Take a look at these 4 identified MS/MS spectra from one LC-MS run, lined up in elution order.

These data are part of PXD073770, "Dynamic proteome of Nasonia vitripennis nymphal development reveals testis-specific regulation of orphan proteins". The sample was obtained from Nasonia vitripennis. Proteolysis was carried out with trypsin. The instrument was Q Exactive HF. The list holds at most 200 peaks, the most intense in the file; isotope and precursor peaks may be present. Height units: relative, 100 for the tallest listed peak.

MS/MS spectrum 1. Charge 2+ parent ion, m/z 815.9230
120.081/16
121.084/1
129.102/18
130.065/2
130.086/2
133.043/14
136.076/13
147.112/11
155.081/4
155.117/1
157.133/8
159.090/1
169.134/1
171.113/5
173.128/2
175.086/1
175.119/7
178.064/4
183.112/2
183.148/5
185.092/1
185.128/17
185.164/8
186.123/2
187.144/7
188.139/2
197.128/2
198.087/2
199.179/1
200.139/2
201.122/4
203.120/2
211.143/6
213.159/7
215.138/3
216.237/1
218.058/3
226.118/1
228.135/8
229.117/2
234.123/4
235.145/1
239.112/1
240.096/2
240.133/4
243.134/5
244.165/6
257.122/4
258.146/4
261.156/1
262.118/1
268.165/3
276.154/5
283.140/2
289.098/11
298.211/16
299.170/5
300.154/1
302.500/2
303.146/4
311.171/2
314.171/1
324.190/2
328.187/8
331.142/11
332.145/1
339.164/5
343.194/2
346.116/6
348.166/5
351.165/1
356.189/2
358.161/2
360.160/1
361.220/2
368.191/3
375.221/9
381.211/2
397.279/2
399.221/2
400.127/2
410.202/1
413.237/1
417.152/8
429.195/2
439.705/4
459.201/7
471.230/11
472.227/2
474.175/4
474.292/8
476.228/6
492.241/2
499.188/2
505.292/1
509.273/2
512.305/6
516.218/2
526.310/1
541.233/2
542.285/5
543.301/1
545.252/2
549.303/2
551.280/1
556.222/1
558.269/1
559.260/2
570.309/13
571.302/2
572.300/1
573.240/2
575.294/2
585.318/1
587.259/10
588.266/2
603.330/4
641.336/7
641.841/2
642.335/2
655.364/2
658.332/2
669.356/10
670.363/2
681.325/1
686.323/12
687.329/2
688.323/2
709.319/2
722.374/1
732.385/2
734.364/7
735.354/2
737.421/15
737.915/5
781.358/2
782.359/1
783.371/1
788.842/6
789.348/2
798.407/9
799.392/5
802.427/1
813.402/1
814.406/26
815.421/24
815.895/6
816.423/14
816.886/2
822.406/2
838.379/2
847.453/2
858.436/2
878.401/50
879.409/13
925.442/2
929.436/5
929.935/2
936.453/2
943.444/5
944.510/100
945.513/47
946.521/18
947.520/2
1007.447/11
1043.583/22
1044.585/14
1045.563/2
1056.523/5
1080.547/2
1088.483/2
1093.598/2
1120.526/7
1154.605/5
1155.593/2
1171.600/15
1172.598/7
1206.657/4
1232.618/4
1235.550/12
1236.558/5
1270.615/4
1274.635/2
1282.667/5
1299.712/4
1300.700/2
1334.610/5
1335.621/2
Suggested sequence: LGC[Carbamidomethyl]QQVPLMEVVEK at M+1
Conf.: very high, 99%
Lower-ranked matches: n/a
Backbone bonds with an ion: 12 of 13; Residues whose order the peaks leave open: L1-G2
Peaks accounted for: y8 at 944.510; y8 M+1 at 945.513; prec 2+ at 815.421; y9 at 1043.583; y8 M+2 at 946.521; y1-H2O at 129.102; C(cam) immonium at 133.043; y9 M+1 at 1044.585; b6 at 686.323; b3 at 331.142; y1 at 147.112; b5 at 587.259; y3 at 375.221; y4 at 474.292; int C[Carbamidomethyl]QQ at 417.152; int EVV at 328.187; y6 at 734.364; b4 at 459.201; y11-H2O 2+ at 641.336; int GC[Carbamidomethyl]Q at 346.116; b2 at 171.113; y2 at 276.154; y10-NH3 at 1154.605; y11-NH3 at 1282.667; a3 at 303.146; y5 at 603.330; int GC[Carbamidomethyl]QQ at 474.175; y2-H2O at 258.146; y11 at 1299.712; b6 M+1 at 687.329; y1-NH3 at 130.086; y11-H2O 2+ M+1 at 641.841; y8 M+3 at 947.520; a5 at 559.260; b5 M+1 at 588.266; int C[Carbamidomethyl]QQV at 516.218; y7 at 847.453; int QQV at 356.189; a6 at 658.332; int MEV at 360.160; y5-H2O at 585.318; b3 M+1 at 332.145

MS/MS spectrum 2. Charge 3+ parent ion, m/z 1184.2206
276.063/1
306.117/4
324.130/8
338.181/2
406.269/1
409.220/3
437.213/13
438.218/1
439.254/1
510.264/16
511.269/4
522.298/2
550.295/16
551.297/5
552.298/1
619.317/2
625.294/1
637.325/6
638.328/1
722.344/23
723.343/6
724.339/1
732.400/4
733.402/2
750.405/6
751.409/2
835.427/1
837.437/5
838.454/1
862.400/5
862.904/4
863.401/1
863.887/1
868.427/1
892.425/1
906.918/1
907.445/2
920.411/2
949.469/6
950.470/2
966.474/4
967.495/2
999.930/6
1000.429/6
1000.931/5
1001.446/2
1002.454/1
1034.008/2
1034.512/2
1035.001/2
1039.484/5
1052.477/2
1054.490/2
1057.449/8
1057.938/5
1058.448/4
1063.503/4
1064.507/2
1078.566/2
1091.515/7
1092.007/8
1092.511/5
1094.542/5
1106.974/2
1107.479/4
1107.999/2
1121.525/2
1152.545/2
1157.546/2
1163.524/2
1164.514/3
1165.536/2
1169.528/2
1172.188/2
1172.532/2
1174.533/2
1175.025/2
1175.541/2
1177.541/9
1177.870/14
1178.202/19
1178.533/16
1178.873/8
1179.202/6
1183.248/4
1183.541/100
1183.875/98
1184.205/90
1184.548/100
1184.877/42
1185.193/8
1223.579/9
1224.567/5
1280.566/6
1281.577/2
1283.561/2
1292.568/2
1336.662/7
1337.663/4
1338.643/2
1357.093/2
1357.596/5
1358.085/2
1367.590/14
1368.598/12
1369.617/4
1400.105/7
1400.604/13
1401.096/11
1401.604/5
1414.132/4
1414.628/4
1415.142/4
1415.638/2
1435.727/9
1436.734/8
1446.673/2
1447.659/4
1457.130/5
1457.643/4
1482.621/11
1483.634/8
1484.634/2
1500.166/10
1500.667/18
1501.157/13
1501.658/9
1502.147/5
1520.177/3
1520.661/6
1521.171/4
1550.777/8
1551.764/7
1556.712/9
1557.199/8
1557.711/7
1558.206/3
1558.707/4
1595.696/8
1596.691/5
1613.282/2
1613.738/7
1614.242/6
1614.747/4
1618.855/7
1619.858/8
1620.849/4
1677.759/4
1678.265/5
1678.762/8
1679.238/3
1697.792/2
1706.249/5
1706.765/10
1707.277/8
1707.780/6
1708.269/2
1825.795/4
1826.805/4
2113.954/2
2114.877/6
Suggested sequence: HGELLSLSEQELVDC[Carbamidomethyl]DKLDSGC[Carbamidomethyl]NGGLPDTAYR at M+2
Conf.: very high, 99%
Lower-ranked matches: n/a
Backbone bonds with an ion: 28 of 31; Residues whose order the peaks leave open: C15-D16, Y31-R32
Peaks accounted for: prec 3+ at 1183.541; prec 3+ M+3 at 1184.548; prec 3+ M+1 at 1183.875; prec 3+ M+2 at 1184.205; y6 at 722.344; prec-H2O 3+ M+2 at 1178.202; y27 2+ M+1 at 1500.667; b5 at 550.295; y4 at 510.264; prec-H2O 3+ M+3 at 1178.533; y13 at 1367.590; prec-H2O 3+ M+1 at 1177.870; y27 2+ M+2 at 1501.157; b4 at 437.213; y25 2+ M+1 at 1400.604; y13 M+1 at 1368.598; y14 at 1482.621; y25 2+ M+2 at 1401.096; y27 2+ at 1500.166; y31 2+ M+1 at 1706.765; y27 2+ M+3 at 1501.658; b13 at 1435.727; b11 at 1223.579; y28 2+ at 1556.712; prec-H2O 3+ at 1177.541; y31 2+ M+2 at 1707.277; y15 at 1595.696; b14 at 1550.777; b19 2+ M+1 at 1092.007; y14 M+1 at 1483.634; b3 at 324.130; b13 M+1 at 1436.734; y19 2+ at 1057.449; y30 2+ M+2 at 1678.762; b19 2+ at 1091.515; b12 at 1336.662; y25 2+ at 1400.105; y6 M+1 at 723.343; b6 at 637.325; y18 2+ at 999.930; b7 at 750.405; y18 2+ M+1 at 1000.429; y31 2+ M+3 at 1707.780; y9 at 949.469; y12 at 1280.566; y15 M+1 at 1596.691; b19 2+ M+2 at 1092.511; y31 2+ at 1706.249; y16 2+ at 862.400; y30 2+ M+1 at 1678.265; b5 M+1 at 551.297; y25 2+ M+3 at 1401.604; y18 2+ M+2 at 1000.931; b10 at 1094.542; b25 2+ at 1357.596; b8 at 837.437; b16 M+1 at 1826.805; y4 M+1 at 511.269; b26 2+ at 1414.132; b26 2+ M+1 at 1414.628; y30 2+ at 1677.759; b3-H2O at 306.117; y10 at 1063.503; b7-H2O at 732.400; y16 2+ M+1 at 862.904; y20 2+ M+1 at 1107.479; b16 at 1825.795; b12 M+1 at 1337.663; b9 at 966.474; y26-H2O 2+ at 1447.659; b28 2+ at 1520.177; y3 at 409.220; b31-NH3 2+ at 1679.238; y9 M+1 at 950.470; y12 M+1 at 1281.577; y23-NH3 2+ at 1283.561; b6-H2O at 619.317; y10 M+1 at 1064.507; b21 2+ at 1163.524; a5 at 522.298; b7 M+1 at 751.409; y31-NH3 2+ at 1697.792; y14 M+2 at 1484.634; b18 2+ at 1034.008; y2 at 338.181; b18 2+ M+1 at 1034.512; y20 2+ at 1106.974; b7-H2O M+1 at 733.402; y7 at 835.427; b4 M+1 at 438.218; b6 M+1 at 638.328; int DC[Carbamidomethyl] at 276.063; y16 2+ M+2 at 863.401; b5 M+2 at 552.298; y5 at 625.294

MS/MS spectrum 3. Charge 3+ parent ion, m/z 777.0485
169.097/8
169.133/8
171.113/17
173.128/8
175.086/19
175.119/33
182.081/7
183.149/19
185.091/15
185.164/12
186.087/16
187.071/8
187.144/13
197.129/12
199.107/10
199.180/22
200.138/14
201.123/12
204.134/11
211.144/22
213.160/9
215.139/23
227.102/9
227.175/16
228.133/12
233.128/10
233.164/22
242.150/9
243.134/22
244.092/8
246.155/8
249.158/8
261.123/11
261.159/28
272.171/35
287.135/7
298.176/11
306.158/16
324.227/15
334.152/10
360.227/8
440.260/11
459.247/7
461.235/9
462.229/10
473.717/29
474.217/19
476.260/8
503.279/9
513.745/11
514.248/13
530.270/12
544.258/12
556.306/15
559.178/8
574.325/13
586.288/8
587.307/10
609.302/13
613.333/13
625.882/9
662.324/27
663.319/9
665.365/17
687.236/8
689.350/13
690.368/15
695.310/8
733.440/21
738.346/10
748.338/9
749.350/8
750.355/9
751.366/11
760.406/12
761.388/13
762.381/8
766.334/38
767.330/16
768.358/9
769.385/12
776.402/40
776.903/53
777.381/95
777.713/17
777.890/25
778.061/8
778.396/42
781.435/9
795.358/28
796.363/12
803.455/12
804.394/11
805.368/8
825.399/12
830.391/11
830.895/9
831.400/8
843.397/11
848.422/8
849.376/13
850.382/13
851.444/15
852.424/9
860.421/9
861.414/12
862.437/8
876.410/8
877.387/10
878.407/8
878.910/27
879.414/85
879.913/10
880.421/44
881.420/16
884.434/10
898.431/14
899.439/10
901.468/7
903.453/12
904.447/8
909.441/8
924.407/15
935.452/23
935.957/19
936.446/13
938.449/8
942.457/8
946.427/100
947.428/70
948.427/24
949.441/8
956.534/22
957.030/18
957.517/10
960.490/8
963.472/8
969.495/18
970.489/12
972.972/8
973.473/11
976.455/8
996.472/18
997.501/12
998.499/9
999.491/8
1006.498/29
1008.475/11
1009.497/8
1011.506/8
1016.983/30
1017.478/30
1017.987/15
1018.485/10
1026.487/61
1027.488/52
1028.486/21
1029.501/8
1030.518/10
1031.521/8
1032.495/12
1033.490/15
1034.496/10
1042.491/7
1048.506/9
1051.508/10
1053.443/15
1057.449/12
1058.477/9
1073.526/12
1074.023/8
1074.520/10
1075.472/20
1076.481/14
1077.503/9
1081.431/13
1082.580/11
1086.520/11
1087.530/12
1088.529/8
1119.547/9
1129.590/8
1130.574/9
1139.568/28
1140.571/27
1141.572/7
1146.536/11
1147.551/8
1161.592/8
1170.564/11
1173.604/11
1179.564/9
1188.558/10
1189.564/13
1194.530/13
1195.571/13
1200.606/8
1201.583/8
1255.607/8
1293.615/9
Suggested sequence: ELHEDAALFLLEPC[Carbamidomethyl]DADQIK at M+2
Conf.: very high, 99%
Lower-ranked matches: n/a
Backbone bonds with an ion: 11 of 19; Residues whose order the peaks leave open: E1-L2, H3-A7, D17-K20
Peaks accounted for: y8 at 946.427; b8 at 879.414; y8 M+1 at 947.428; b9 at 1026.487; b9 M+1 at 1027.488; b8 M+1 at 880.421; b7 at 766.334; y8 2+ at 473.717; b10 at 1139.568; b10 M+1 at 1140.571; y8 M+2 at 948.427; a2 at 215.139; b2 at 243.134; b9 M+2 at 1028.486; y9 at 1075.472; y8 2+ M+1 at 474.217; b8 M+2 at 881.420; b7 M+1 at 767.330; y5-H2O at 556.306; y9 M+1 at 1076.481; y6 at 689.350; y7 M+1 at 850.382; y5 at 574.325; y7 at 849.376; y10 M+1 at 1189.564; b9 2+ M+1 at 514.248; y9-H2O at 1057.449; b8-H2O at 861.414; b9 2+ at 513.745; b9-H2O at 1008.475; y10 at 1188.558; y4 at 503.279; int PC[Carbamidomethyl]DAD at 559.178; int PC[Carbamidomethyl]DADQ at 687.236; b10 M+2 at 1141.572

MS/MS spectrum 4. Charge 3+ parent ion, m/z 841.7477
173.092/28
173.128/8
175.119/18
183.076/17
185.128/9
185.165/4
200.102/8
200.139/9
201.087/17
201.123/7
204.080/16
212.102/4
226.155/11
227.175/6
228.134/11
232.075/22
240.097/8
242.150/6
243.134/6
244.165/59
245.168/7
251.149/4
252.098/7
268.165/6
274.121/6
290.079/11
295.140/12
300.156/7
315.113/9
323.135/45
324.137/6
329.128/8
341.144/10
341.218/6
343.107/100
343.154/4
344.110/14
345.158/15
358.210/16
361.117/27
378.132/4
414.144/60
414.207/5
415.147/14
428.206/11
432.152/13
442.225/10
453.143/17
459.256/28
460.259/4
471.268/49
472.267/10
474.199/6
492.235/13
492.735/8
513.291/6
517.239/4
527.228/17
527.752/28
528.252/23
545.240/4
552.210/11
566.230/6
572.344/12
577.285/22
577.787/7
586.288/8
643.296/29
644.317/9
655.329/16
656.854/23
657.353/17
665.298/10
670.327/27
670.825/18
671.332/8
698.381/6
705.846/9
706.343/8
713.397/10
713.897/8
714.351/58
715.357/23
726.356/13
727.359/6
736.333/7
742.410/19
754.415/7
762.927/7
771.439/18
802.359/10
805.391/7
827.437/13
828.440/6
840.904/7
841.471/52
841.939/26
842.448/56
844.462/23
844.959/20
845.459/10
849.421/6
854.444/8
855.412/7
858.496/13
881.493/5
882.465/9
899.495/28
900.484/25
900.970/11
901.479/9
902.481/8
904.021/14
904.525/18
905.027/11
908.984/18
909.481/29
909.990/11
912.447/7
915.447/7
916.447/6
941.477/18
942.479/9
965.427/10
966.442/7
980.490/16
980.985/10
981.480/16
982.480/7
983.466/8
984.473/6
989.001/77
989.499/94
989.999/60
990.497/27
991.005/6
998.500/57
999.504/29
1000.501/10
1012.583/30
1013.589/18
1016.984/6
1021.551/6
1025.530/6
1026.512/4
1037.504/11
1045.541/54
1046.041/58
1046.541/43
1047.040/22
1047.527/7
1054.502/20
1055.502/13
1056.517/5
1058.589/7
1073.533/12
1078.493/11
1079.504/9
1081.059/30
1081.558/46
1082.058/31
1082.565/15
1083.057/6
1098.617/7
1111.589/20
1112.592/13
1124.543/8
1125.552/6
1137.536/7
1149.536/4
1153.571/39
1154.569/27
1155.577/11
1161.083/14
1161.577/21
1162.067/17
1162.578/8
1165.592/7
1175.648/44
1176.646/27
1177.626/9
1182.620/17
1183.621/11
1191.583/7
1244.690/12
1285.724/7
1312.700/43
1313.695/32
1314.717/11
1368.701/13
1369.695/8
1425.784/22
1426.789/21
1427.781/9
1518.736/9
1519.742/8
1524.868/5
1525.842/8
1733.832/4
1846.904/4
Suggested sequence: EAC[Carbamidomethyl]ALC[Carbamidomethyl]EYVLHYLQQAITNPK at M+2
Conf.: very high, 99%
Lower-ranked matches: n/a
Backbone bonds with an ion: 17 of 20; Residues whose order the peaks leave open: E1-A2, Q15-A16, P20-K21
Peaks accounted for: b3-H2O at 343.107; y16 2+ M+1 at 989.499; y16 2+ at 989.001; b4-H2O at 414.144; y16 2+ M+2 at 989.999; y2 at 244.165; y17 2+ M+1 at 1046.041; y17 2+ at 1045.541; y18 2+ M+1 at 1081.558; y10 at 1175.648; y17 2+ M+2 at 1046.541; y11 at 1312.700; y11 M+1 at 1313.695; y18 2+ M+2 at 1082.058; y9 at 1012.583; y18 2+ at 1081.059; y15 2+ M+1 at 909.481; y8 at 899.495; y4 at 459.256; a2 at 173.092; y10 M+1 at 1176.646; b3 at 361.117; y16 2+ M+3 at 990.497; y14 2+ at 844.462; y11 2+ at 656.854; int AC[Carbamidomethyl] at 232.075; y12 at 1425.784; y17 2+ M+3 at 1047.040; y19 2+ M+1 at 1161.577; y12 M+1 at 1426.789; y14 2+ M+1 at 844.959; y15 2+ at 908.984; y9 M+1 at 1013.589; y7 at 771.439; b2-H2O at 183.076; b5-H2O at 527.228; int C[Carbamidomethyl]EY at 453.143; b2 at 201.087; y11 2+ M+1 at 657.353; y16-NH3 2+ M+2 at 981.480; y3 at 358.210; y16-NH3 2+ at 980.490; int AC[Carbamidomethyl]-CO at 204.080; y18 2+ M+3 at 1082.565; int C[Carbamidomethyl]AL at 345.158; b4-H2O M+1 at 415.147; b3-H2O M+1 at 344.110; y19 2+ at 1161.083; b4 at 432.152; y5 at 572.344; y15 2+ M+2 at 909.990; int C[Carbamidomethyl]EYV at 552.210; y2-H2O at 226.155; int C[Carbamidomethyl]E at 290.079; y12 2+ at 713.397; y16-NH3 2+ M+1 at 980.985; y4-NH3 at 442.225; y14 2+ M+2 at 845.459; y12 M+2 at 1427.781; int AL at 185.128; y8-NH3 at 882.465; y12 2+ M+1 at 713.897; int QA at 200.102; y2 M+1 at 245.168; y13 2+ at 762.927; y7-NH3 at 754.415; int LC[Carbamidomethyl]EY at 566.230; int LC[Carbamidomethyl] at 274.121; int LQ at 242.150; int ALC[Carbamidomethyl]E at 474.199; y13 at 1524.868; int NP at 212.102; b5 at 545.240; int LH at 251.149; y4 M+1 at 460.259